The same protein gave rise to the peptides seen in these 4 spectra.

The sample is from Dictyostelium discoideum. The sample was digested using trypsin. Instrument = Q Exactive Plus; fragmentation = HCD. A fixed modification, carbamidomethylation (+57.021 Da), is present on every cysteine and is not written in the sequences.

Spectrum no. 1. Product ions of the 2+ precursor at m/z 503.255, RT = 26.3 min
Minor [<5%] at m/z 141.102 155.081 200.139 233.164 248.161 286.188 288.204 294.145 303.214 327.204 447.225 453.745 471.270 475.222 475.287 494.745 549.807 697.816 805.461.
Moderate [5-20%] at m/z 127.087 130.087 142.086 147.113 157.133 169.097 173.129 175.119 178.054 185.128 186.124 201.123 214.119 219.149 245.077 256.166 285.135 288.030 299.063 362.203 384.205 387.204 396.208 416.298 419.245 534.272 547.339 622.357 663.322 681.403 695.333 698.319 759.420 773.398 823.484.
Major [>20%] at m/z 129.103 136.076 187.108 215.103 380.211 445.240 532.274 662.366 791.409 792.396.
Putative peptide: DVEDMLRK
Confidence: confident
Annotation: [(129.103, "y1-H2O"), (130.087, "y1-NH3"), (147.113, "y1"), (187.108, "a2"), (215.103, "b2"), (286.188, "y2-NH3"), (303.214, "y2"), (387.204, "y6-H2O++"), (396.208, "y6++"), (416.298, "y3"), (494.745, "prec-NH3++"), (547.339, "y4"), (662.366, "y5"), (773.398, "y6-H2O"), (791.409, "y6")]

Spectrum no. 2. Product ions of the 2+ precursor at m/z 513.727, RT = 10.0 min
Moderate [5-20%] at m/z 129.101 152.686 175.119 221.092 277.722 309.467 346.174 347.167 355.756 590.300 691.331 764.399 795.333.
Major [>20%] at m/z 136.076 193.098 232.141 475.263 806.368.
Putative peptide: GYDTDKDGR
Confidence: confident
Annotation: [(136.076, "Y immonium"), (175.119, "y1"), (193.098, "a2"), (221.092, "b2"), (232.141, "y2"), (346.174, "y6++"), (347.167, "y3"), (475.263, "y4"), (691.331, "y6"), (806.368, "y7")]

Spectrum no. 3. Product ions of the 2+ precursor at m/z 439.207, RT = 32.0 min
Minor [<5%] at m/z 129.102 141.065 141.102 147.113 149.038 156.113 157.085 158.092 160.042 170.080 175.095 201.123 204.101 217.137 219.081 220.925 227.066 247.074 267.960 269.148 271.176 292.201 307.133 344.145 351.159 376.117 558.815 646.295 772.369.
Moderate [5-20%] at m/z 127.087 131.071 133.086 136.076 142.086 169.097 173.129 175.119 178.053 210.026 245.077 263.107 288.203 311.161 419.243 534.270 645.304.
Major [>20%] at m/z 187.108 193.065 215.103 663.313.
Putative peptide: DVEDMLR
Confidence: confident
Annotation: [(158.092, "y1-NH3"), (175.119, "y1"), (187.108, "a2"), (215.103, "b2"), (219.081, "int. DM-CO"), (227.066, "int. ED-H2O"), (245.077, "int. ED"), (247.074, "int. DM"), (271.176, "y2-NH3"), (288.203, "y2"), (344.145, "b3"), (376.117, "int. EDM"), (419.243, "y3"), (534.270, "y4"), (645.304, "y5-H2O"), (663.313, "y5")]

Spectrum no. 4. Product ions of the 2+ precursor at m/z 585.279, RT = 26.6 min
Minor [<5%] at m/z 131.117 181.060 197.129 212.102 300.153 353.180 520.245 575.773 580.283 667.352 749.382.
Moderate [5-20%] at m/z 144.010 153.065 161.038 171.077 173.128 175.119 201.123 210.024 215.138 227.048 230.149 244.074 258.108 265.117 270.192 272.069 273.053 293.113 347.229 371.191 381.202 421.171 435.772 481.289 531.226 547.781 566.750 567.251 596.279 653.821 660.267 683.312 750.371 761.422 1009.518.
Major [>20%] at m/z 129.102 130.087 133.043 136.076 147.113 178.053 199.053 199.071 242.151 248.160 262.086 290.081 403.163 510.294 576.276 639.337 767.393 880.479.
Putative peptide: CELQEYVTK
Confidence: confident
Annotation: [(129.102, "y1-H2O"), (130.087, "y1-NH3"), (133.043, "a1"), (136.076, "Y immonium"), (147.113, "y1"), (173.128, "int. VT-CO"), (201.123, "int. VT"), (230.149, "y2-H2O"), (242.151, "int. LQ"), (248.160, "y2"), (258.108, "int. QE"), (262.086, "a2"), (265.117, "int. EY-CO"), (272.069, "b2-H2O"), (290.081, "b2"), (293.113, "int. EY"), (347.229, "y3"), (353.180, "int. ELQ-H2O"), (371.191, "int. ELQ"), (403.163, "b3"), (421.171, "int. QEY"), (510.294, "y4"), (531.226, "b4"), (576.276, "prec-H2O++"), (639.337, "y5"), (660.267, "b5"), (749.382, "y6-H2O"), (750.371, "y6-NH3"), (767.393, "y6"), (880.479, "y7"), (1009.518, "y8")]

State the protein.
Calcium-binding protein A (cbpA, P42529).

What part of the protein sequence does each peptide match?
DVEDMLR (8-14), DVEDMLRK (8-15), GYDTDKDGR (91-99), CELQEYVTK (141-149).

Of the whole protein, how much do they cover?
Of the 156 residues in the protein, the peptides cover 26, or 17%.